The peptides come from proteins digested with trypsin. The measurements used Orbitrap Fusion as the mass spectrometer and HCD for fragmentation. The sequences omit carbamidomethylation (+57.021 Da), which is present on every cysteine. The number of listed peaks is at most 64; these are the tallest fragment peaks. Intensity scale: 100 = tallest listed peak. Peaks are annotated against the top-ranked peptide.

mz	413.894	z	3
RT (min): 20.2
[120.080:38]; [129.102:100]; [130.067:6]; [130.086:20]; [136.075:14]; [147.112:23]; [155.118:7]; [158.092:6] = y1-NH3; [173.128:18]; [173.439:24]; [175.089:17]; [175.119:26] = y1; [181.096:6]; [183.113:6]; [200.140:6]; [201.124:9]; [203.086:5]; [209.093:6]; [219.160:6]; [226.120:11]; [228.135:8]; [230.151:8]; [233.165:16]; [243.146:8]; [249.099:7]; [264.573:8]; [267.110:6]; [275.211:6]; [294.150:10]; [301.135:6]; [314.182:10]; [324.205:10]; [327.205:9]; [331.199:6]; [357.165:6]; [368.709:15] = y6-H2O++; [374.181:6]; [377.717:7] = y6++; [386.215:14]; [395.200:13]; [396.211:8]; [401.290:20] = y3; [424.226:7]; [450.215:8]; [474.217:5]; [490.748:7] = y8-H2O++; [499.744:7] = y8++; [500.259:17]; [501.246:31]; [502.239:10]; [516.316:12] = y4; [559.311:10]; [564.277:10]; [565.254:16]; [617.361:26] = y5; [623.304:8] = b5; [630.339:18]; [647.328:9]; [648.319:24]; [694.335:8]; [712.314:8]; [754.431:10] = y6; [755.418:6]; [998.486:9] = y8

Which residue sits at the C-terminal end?
Arginine (R).

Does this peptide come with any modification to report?
No, nothing to report.

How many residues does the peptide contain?
10 amino acid residues.

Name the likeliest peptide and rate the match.
LKDEHTDLLR, 0.99